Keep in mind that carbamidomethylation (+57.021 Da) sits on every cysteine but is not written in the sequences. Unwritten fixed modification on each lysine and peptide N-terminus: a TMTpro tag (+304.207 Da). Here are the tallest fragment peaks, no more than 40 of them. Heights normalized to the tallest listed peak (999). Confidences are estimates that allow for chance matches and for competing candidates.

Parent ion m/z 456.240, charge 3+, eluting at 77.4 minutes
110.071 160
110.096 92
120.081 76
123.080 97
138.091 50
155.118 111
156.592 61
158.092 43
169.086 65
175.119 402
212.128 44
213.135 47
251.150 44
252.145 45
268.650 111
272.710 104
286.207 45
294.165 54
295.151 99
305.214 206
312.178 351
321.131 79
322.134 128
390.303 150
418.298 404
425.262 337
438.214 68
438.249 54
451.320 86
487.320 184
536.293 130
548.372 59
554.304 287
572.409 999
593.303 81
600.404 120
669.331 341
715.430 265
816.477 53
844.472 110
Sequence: LS[+79.9663]LDELHR
Confidence in the match: very high, 99%
Not ruled out: none
Modified residues: phosphorylation on S2; Formula: C50[13C]7H97N14[15N]2O20P; Calculated mass: 1365.6978 Da; Explained intensity: 63%; Bonds covered: 6 of 7; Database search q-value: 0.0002; Protein match: Sodium/potassium-transporting ATPase subunit alpha-1 (Atp1a1, Q8VDN2); Position in protein: 46-53; Organism: Mus musculus; Residues whose order the peaks leave open: S2-L3
Peaks accounted for: 175.12 y1; 312.18 y2; 156.59 y2²⁺; 425.26 y3; 213.14 y3²⁺; 554.30 y4; 669.33 y5; 418.30 b1; 158.09 y1-NH3; 294.17 y2-H2O; 295.15 y2-NH3; 536.29 y4-H2O; 268.65 y4-H2O²⁺; 487.32 b2-H3PO4; 600.40 b3-H3PO4; 715.43 b4-H3PO4; 844.47 b5-H3PO4; 390.30 a1; 251.15 LH internal; 110.07 H immonium; 305.21 intact tag

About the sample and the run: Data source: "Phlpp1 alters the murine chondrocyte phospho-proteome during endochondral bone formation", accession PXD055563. The sample comes from Mus musculus. Sample conditions: material: chondrocytes; extract: phosphopeptide enriched (Fe-NTA); fraction: 04. The protease used was trypsin. Data were collected on Orbitrap Fusion Lumos.